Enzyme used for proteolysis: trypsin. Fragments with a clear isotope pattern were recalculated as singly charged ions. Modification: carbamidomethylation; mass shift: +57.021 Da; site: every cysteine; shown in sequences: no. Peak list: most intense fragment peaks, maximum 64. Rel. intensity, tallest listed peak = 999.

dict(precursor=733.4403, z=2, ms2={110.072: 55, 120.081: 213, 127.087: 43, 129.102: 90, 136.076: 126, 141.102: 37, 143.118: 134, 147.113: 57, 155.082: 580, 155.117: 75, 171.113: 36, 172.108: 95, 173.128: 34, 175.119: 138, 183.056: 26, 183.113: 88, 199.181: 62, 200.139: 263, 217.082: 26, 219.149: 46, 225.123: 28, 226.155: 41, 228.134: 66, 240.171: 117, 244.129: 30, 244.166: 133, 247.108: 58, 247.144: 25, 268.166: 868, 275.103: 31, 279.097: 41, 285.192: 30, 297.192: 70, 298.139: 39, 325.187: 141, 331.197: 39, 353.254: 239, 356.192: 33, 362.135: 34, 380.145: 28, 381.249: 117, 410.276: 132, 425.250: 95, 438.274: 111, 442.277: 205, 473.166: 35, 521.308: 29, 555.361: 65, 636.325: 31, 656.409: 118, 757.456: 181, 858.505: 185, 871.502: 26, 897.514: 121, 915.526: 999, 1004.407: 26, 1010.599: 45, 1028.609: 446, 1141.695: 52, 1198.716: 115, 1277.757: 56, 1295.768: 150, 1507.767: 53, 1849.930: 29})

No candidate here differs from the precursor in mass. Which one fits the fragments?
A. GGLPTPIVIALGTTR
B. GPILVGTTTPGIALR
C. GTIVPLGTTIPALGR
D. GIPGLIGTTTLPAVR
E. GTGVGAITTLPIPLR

Option: D; peptide: GIPGLIGTTTLPAVR. Matched b and y ions by option: 4 for A, 6 for B, 1 for C, 15 for D and 2 for E.

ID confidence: 99%
Labelled peaks:
mz,ion
175.119,y(1)
442.277,y(4)
555.361,y(5)
656.409,y(6)
757.456,y(7)
858.505,y(8)
915.526,y(9)
1028.609,y(10)
1141.695,y(11)
1198.716,y(12)
1295.768,y(13)
171.113,b(2)
268.166,b(3)
325.187,b(4)
438.274,b(5)
425.250,y(4)-NH3
897.514,y(9)-H2O
1010.599,y(10)-H2O
1277.757,y(13)-H2O
143.118,a(2)
240.171,a(3)
297.192,a(4)
410.276,a(5)
127.087,int. PG-CO
155.082,int. PG
381.249,int. IPGL